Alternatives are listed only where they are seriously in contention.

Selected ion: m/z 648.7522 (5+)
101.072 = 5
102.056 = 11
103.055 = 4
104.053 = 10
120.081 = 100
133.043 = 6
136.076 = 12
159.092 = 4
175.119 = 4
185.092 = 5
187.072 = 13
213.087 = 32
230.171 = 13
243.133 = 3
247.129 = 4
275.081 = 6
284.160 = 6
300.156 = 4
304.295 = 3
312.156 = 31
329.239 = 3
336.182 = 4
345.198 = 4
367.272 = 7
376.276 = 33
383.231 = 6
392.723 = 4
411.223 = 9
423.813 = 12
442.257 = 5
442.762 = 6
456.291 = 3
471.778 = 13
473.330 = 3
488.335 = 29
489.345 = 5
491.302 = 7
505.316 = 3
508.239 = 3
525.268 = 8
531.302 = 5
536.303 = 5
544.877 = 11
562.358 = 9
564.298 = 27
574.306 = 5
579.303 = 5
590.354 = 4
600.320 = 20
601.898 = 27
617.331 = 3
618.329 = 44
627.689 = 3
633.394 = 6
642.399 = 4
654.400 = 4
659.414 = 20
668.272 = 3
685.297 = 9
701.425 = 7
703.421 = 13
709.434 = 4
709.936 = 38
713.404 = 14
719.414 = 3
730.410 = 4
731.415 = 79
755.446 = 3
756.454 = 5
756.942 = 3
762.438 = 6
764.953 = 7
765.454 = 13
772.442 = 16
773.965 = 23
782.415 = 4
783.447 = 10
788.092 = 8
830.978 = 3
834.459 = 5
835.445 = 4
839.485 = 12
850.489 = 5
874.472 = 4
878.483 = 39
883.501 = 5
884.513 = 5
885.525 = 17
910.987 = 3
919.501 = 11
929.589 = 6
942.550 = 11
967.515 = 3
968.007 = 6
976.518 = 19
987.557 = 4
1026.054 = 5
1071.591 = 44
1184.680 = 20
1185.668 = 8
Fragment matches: 101.072 imm. Q, 102.056 imm. E, 104.053 imm. M, 120.081 imm. F, 133.043 imm. C(cam), 185.092 int PD-28, 213.087 int PD, 230.171 cleaved tag, 243.133 int LE, 275.081 int NC(+57.02), 312.156 int PDV, 345.198 b1, 367.272 y2^2+, 376.276 y1, 411.223 int PDVV, 423.813 y3^2+, 488.335 y4^2+, 525.268 int PDVVN, 531.302 b3, 544.877 y5^2+, 600.320 b4-18, 601.898 y6^2+, 618.329 b4, 659.414 y7^2+, 685.297 int PDVVNC(+57.02), 701.425 y8-17^2+, 703.421 a5, 709.936 y8^2+, 713.404 b5-18, 731.415 b5, 764.953 y9-18^2+, 765.454 y9-17^2+, 773.965 y9^2+, 788.092 y16^3+, 830.978 y10-17^2+, 839.485 y10^2+, 850.489 a6, 878.483 b6, 910.987 y11-17^2+, 919.501 y11^2+, 967.515 y12-18^2+, 968.007 y12-17^2+, 976.518 y12^2+, 1026.054 y13^2+
First choice: (+229.16)-DVSSLFPDVVNC(+57.02)MQTDNLELK(+229.16)K(+229.16)
Posterior probability: 99%
Runners-up: none
PTMs: a TMT 6/10/11-plex tag on the N-terminus, carbamidomethylation on C12, a TMT 6/10/11-plex tag on K21 and a TMT 6/10/11-plex tag on K22
Molecular formula: C133[13C]12H238N31[15N]3O44S2
Calculated monoisotopic mass: 3238.7186 Da
Mass error: +1.8 ppm
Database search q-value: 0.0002
Residues the ladder does not order: V2-S3, P7-V9

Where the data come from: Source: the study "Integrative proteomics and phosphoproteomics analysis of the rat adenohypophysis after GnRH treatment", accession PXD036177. The sample analysed here came from Rattus norvegicus. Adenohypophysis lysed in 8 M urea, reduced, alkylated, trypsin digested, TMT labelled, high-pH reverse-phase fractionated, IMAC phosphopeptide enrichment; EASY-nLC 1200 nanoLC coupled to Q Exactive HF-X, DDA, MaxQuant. Conditions of this sample: material: adenohypophysis; multiplexed conditions: negative control and GnRH (gonadorelin) treated. Protein digestion was performed with trypsin. The technique used to fragment the peptides was HCD.